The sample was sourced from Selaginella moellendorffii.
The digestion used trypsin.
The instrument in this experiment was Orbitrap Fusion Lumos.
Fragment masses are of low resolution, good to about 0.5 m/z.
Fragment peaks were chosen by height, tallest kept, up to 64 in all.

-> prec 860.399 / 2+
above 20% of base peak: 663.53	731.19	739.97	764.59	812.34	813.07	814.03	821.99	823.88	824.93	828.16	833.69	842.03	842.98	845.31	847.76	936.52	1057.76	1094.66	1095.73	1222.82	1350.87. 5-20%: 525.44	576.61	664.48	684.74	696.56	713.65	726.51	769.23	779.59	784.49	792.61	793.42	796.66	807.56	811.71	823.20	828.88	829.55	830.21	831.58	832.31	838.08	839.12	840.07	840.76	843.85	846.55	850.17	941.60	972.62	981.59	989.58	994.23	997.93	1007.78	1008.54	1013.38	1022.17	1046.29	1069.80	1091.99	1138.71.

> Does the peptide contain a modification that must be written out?
None.

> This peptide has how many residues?
Peptide length = 16 residues.

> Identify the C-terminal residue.
That is arginine (R).

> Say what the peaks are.
y5 = 576.61 | y6 +S = 663.53 | y7 +T = 764.59 | y9 +DG = 936.52 | y10 +A = 1007.78 | y11 +S = 1094.66 | y12 +Q = 1222.82 | y13 +Q = 1350.87 | y14(2+) +Q = 739.97 | b6 = 713.65 | b7 +A = 784.49 | b10 +DGT = 1057.76 | b6-NH3 = 696.56 | y6+i = 664.48

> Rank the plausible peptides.
LQQQQSADGTSSANER
Conf.: firm, 99%

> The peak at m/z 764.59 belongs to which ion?
Assignment for m/z 764.59: y7, i.e. the last 7 residues (TSSANER), charge 1+.

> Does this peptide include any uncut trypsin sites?
Missed cleavages: none.

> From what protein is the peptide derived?
HECT-type E3 ubiquitin transferase (UPL3-1, D8RSC7), residues 1365 to 1380 (shared; other genes: 1).

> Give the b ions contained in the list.
b6, b7 and b10.